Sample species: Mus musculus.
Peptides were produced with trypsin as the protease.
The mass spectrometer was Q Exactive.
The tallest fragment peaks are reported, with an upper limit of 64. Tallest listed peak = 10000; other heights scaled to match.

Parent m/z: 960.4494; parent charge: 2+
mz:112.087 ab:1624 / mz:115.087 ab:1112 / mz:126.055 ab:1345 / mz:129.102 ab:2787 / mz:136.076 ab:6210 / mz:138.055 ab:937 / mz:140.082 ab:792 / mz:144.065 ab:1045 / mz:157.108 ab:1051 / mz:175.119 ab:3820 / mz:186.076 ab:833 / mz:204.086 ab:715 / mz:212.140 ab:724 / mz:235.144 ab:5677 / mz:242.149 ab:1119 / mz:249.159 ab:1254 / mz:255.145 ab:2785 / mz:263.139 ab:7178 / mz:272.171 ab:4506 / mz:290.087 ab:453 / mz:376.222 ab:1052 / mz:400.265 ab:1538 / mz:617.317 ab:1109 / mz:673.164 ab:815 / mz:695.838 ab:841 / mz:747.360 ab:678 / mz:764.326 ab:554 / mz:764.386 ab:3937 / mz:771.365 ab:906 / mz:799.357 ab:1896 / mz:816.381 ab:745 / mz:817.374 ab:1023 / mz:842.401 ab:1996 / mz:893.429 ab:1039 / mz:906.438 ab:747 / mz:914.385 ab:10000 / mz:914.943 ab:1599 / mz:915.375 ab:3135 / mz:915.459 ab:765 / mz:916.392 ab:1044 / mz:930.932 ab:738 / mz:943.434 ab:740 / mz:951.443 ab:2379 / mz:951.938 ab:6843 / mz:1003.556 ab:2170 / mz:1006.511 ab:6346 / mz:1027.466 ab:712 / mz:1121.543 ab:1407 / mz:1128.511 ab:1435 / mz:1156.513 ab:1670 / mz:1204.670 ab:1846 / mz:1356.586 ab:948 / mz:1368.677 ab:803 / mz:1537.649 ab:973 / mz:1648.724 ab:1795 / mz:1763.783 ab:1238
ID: VYIQSGEDIEFGC(+57.02)KPR with a sodium ion in place of a proton (+21.982 Da); the site is not settled
Confidence: probable, 90%
Protein's organism: Mus musculus | Measured neutral mass: 1918.884 Da
Identified fragments:
mz:112.087 ab:1624 "imm. R-NH3" / mz:115.087 ab:1112 "unassigned" / mz:126.055 ab:1345 "unassigned" / mz:129.102 ab:2787 "unassigned" / mz:136.076 ab:6210 "imm. Y" / mz:138.055 ab:937 "unassigned" / mz:140.082 ab:792 "unassigned" / mz:144.065 ab:1045 "unassigned" / mz:157.108 ab:1051 "y1-H2O" / mz:175.119 ab:3820 "y1" / mz:186.076 ab:833 "unassigned" / mz:204.086 ab:715 "unassigned" / mz:212.140 ab:724 "unassigned" / mz:235.144 ab:5677 "a2" / mz:242.149 ab:1119 "IQ internal" / mz:249.159 ab:1254 "unassigned" / mz:255.145 ab:2785 "y2-NH3" / mz:263.139 ab:7178 "b2" / mz:272.171 ab:4506 "y2" / mz:290.087 ab:453 "unassigned" / mz:376.222 ab:1052 "b3" / mz:400.265 ab:1538 "y3" / mz:617.317 ab:1109 "y5" / mz:673.164 ab:815 "unassigned" / mz:695.838 ab:841 "unassigned" / mz:747.360 ab:678 "y6-NH3" / mz:764.326 ab:554 "y13-NH3(2+)" / mz:764.386 ab:3937 "y6" / mz:771.365 ab:906 "a7" / mz:799.357 ab:1896 "b7" / mz:816.381 ab:745 "unassigned" / mz:817.374 ab:1023 "unassigned" / mz:842.401 ab:1996 "unassigned" / mz:893.429 ab:1039 "y7" / mz:906.438 ab:747 "unassigned" / mz:914.385 ab:10000 "b8" / mz:914.943 ab:1599 "unassigned" / mz:915.375 ab:3135 "unassigned" / mz:915.459 ab:765 "unassigned" / mz:916.392 ab:1044 "unassigned" / mz:930.932 ab:738 "unassigned" / mz:943.434 ab:740 "unassigned" / mz:951.443 ab:2379 "p-H2O(2+)" / mz:951.938 ab:6843 "p-NH3(2+)" / mz:1003.556 ab:2170 "unassigned" / mz:1006.511 ab:6346 "y8" / mz:1027.466 ab:712 "b9" / mz:1121.543 ab:1407 "y9" / mz:1128.511 ab:1435 "a10" / mz:1156.513 ab:1670 "b10" / mz:1204.670 ab:1846 "unassigned" / mz:1356.586 ab:948 "unassigned" / mz:1368.677 ab:803 "unassigned" / mz:1537.649 ab:973 "unassigned" / mz:1648.724 ab:1795 "b14" / mz:1763.783 ab:1238 "unassigned"